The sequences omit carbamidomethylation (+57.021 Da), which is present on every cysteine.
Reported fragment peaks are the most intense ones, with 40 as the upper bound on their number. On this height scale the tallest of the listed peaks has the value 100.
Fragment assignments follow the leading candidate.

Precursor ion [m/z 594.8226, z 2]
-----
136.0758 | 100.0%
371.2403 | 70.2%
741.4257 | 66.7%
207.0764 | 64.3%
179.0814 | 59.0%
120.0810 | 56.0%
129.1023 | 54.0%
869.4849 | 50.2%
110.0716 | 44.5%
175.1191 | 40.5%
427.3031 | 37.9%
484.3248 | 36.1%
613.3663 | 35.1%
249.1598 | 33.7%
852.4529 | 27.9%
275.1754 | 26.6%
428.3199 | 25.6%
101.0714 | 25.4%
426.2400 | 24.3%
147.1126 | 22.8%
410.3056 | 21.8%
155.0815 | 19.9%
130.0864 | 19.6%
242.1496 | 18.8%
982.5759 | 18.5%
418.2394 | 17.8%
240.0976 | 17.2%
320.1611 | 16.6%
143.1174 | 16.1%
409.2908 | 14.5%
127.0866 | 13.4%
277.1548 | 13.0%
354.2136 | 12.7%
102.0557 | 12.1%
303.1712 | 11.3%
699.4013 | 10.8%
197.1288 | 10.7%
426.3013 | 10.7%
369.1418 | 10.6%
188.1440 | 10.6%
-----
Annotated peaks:
175.1191,y1 +R
371.2403,y3 +PV
484.3248,y4 +L
613.3663,y5 +E
741.4257,y6 +Q
869.4849,y7 +Q
982.5759,y8 +L
207.0764,b1 +[Carbamyl]-Y
320.1611,b2 +L
354.2136,y3-NH3
852.4529,y7-NH3
426.2400,y7-H2O^2+
179.0814,a1
197.1288,int(PV)
242.1496,int(LQ)
101.0714,imm Q
102.0557,imm E
136.0758,imm Y
Peptide call: [Carbamyl]-YLQQELPVR
Probability: 99%
Modifications: carbamylation on the N-terminus
Elemental formula: C53H85N15O16
Calculated monoisotopic mass: 1187.6299 Da
Error: +0.7 ppm
Matched intensity: 58%
Backbone bonds with an ion: 7 of 8
Protein match: Branched-chain alpha-ketoacid dehydrogenase kinase (BCKDK, O14874)
Protein positions: 93-101
Taxon: Homo sapiens

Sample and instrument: Biological source: Homo sapiens. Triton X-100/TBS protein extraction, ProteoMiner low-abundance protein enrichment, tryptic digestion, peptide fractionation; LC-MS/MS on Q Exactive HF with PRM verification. Recorded for this sample: material: liver tissue; method: LC-MS/MS, Q Exactive HF. Enzyme used for proteolysis: trypsin. How were the ions fragmented? By HCD.